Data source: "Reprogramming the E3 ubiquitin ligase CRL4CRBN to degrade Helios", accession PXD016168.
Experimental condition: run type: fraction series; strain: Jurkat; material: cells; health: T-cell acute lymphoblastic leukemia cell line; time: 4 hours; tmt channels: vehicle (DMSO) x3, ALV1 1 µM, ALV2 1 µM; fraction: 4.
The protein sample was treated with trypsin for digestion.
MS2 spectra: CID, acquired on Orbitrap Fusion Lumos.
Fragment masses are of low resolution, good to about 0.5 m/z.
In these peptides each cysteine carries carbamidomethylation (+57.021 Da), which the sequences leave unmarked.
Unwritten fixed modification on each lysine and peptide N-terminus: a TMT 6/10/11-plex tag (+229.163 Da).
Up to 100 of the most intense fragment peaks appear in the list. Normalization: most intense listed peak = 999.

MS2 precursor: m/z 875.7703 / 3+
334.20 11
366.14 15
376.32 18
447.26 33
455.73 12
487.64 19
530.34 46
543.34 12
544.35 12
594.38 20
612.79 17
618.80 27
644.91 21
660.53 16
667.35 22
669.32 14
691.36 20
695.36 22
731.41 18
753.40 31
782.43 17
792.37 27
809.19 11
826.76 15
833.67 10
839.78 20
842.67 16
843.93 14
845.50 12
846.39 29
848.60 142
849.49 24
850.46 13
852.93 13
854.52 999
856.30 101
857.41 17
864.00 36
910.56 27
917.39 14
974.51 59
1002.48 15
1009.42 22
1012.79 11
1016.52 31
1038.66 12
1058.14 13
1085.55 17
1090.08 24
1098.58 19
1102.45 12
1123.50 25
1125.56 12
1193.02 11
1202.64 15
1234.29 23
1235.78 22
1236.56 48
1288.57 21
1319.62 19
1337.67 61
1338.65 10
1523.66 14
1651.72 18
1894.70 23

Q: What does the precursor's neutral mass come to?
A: By the relation M = (m/z − 1.00728) × 3, M is 2624.289 Da.

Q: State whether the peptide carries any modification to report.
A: Yes, the peptide has oxidation on M17.

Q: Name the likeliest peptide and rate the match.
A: TVNFTGCNLTWQGADHM(ox)AK (99%)

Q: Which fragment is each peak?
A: 854.52 (b13^2); 1337.67 (b10); 974.51 (y7); 1236.56 (b9); 447.26 (y2); 753.40 (b11-18^2); 1016.52 (b16^2); 846.39 (y5); 618.80 (b9^2); 792.37 (b5); 1123.50 (b8); 1894.70 (b15); 1009.42 (b7); 695.36 (y10^2); 644.91 (y9^2); 1288.57 (y9); 594.38 (y3); 691.36 (b4); 1651.72 (b12); 1523.66 (b11); 1338.65 (b10 iso1)

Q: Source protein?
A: Centrosomal protein of 78 kDa (CEP78, Q5JTW2), residues 180 to 198.

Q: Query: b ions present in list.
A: b4, b5, b7, b8, b9, b10, b11, b12, b13, b15 and b16.

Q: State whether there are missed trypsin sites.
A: No missed sites.